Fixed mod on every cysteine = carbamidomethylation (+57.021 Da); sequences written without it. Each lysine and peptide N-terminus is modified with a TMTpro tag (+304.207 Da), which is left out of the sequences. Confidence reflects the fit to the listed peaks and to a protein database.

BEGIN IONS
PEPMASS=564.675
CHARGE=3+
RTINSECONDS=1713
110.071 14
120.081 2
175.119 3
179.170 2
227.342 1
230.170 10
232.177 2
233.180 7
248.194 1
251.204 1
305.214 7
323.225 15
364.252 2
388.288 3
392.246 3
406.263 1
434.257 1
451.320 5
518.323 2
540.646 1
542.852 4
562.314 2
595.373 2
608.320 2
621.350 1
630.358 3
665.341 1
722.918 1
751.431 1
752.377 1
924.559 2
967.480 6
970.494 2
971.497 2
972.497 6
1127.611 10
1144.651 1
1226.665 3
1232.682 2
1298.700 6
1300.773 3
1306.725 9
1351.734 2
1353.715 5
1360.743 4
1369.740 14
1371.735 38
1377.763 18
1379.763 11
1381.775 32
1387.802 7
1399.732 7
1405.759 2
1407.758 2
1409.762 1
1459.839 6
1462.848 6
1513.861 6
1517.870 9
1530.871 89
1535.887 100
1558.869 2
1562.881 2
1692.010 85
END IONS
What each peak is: 451.320 = y1 +K, 542.852 = y5^2, 1300.773 = y7 +SE, 392.246 = b1 +S, 608.320 = b3 +SE, 665.341 = b4 +G, 752.377 = b5 +S, 621.350 = b7^2 +GK, 364.252 = a1, 1692.010 = parent, 305.214 = tag ion
Top hit: SSEGSGKK, 0.90
PTMs: only the fixed ones | Explained intensity: 19% | Bond coverage: 5 of 7 | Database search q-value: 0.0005 | Protein: 1-phosphatidylinositol 4,5-bisphosphate phosphodiesterase beta-1 (Plcb1, P10687) | Residues: 473-480 | Measured neutral mass: 1691.003 Da | Order not shown by the fragments: S2-E3, G6-K7

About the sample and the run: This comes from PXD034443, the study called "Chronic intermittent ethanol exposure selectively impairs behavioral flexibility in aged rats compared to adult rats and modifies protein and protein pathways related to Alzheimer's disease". The sample was sourced from Rattus norvegicus. Sample conditions: material: hippocampus; time: young adult (8 weeks old at start); tmt mix: ethanol gavage and water gavage rats; fraction: 8. Protein cleavage by trypsin. Spectra were acquired on Q Exactive HF.